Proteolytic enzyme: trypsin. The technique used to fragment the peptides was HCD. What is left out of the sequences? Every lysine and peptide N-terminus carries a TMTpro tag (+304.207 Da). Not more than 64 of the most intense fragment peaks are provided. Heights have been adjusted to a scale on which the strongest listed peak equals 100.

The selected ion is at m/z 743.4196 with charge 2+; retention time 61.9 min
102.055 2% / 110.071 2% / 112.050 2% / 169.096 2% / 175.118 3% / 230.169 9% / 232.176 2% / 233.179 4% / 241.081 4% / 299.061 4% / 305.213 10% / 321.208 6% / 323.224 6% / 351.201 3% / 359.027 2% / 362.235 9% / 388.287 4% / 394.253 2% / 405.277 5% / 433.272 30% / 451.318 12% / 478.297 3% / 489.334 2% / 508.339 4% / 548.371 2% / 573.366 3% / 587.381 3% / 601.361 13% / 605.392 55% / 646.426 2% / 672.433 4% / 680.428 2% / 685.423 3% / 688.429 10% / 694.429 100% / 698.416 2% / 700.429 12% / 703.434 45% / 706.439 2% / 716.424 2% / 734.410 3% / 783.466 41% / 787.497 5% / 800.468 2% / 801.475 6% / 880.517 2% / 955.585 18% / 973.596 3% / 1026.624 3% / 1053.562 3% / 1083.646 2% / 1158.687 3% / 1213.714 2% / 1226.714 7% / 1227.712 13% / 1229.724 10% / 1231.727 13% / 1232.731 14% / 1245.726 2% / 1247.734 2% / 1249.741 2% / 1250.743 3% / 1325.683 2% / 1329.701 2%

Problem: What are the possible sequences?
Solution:
- GAPAVT(+79.97)PGK 0.99

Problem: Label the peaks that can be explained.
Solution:
694.43 → parent-H3PO4^2
605.39 → y(3)
783.47 → b(6)-H3PO4
433.27 → b(2)
955.59 → y(7)-H3PO4
601.36 → b(4)
700.43 → b(5)
451.32 → y(1)
688.43 → y(4)-H3PO4
305.21 → intact tag
362.24 → b(1)
405.28 → a(2)
787.50 → y(5)-H3PO4
508.34 → y(2)
672.43 → a(5)
573.37 → a(4)
734.41 → parent-H2O^2
1053.56 → y(7)
1026.62 → y(8)-H3PO4
478.30 → y(7)-H3PO4^2
587.38 → y(3)-H2O
880.52 → b(7)-H3PO4
394.25 → y(5)-H3PO4^2
169.10 → internal AP

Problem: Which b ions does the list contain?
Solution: b1, b2, b4 and b5.

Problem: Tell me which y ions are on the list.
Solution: y1, y2, y3 and y7.

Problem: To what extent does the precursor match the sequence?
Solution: Since the calculated m/z is 743.4197, the error works out to -0.2 ppm.

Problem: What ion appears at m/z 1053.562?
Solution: The peak at m/z 1053.562 is assigned to y(7), which represents the last 7 residues (PAVTPGK), charge 1+.